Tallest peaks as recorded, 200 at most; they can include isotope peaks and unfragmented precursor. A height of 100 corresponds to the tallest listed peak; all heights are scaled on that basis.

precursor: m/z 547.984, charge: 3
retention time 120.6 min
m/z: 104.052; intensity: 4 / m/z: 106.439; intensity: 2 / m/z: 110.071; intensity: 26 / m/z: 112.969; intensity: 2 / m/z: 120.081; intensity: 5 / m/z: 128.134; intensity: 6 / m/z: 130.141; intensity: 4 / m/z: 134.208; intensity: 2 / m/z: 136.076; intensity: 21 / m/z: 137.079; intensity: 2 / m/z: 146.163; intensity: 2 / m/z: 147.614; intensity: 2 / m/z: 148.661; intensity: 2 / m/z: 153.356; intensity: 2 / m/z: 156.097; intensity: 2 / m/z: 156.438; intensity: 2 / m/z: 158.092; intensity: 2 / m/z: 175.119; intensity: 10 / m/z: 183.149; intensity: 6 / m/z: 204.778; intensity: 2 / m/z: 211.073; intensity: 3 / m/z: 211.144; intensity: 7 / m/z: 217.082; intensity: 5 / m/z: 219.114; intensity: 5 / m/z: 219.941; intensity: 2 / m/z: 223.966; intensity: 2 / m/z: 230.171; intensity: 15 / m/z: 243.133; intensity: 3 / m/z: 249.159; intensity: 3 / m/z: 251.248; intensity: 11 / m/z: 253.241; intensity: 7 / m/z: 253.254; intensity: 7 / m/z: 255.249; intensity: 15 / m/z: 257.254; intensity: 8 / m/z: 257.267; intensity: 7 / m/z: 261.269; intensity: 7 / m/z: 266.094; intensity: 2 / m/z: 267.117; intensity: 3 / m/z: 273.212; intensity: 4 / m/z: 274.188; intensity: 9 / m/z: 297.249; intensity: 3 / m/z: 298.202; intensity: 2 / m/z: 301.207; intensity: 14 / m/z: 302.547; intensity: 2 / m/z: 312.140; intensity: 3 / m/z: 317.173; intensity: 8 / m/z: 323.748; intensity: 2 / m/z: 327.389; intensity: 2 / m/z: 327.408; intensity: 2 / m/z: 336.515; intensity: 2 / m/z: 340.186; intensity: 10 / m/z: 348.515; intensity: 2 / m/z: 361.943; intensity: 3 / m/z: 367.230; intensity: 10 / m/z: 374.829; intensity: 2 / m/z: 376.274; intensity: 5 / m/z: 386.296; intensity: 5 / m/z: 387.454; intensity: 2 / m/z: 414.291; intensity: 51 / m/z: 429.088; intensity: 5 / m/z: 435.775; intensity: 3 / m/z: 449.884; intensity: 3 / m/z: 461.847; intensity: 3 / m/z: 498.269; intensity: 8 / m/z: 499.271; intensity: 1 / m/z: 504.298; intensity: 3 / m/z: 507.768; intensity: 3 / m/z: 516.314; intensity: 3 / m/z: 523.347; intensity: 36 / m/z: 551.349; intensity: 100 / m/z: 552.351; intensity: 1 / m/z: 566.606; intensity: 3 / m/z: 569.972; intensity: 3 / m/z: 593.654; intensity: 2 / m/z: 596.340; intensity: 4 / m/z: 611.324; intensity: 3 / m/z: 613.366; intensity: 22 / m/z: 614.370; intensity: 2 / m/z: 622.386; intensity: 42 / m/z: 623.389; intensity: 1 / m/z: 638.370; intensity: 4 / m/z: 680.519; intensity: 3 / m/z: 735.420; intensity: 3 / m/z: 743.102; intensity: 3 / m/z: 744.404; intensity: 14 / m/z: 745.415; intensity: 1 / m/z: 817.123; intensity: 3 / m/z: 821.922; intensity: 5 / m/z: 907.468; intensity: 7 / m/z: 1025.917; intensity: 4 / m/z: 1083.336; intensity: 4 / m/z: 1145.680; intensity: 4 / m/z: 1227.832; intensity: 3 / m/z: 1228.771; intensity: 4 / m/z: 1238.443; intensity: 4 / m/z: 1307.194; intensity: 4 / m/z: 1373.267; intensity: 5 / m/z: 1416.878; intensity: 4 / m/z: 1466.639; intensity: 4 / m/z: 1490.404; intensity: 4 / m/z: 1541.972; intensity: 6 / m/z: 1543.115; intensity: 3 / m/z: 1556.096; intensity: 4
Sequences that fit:
#1 [TMT6plex]-ALHALYMPLEVR [very high, 99%]
Matched intensity: 55%
Backbone bonds with an ion: 10 of 11
Peptide ends: one end was not made by the enzyme
Peaks accounted for: b3 = 551.349, b2 = 414.291, b4 = 622.386, Imm-H = 110.071, y5 = 613.366, Imm-Y = 136.076, whole tag = 230.171, b1 = 301.207, y6 = 744.404, y1 = 175.119, int(PLE) = 340.186, y2 = 274.188, int(PL) = 211.144, y7 = 907.468, int(PL-CO) = 183.149, reporter ion = 128.134, a2 = 386.296, Imm-M = 104.052, reporter ion = 130.141, a1 = 273.212, y5-NH3 = 596.340, int(LE) = 243.133, y4 = 516.314, y5 iso1 = 614.370, y1-NH3 = 158.092, Imm-Y iso1 = 137.079, b4 iso1 = 623.389, b3 iso1 = 552.351

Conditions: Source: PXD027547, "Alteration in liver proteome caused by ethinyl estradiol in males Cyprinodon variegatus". The sample derives from Cyprinodon variegatus. Sample details: run type: fraction series; material: liver; sex: male; TMT mix: 5 ethinyl estradiol 100 ng/L pools and 5 solvent control (DMSO) pools; time: 7 days exposure. Proteolysis: trypsin. The instrument was LTQ Orbitrap Elite.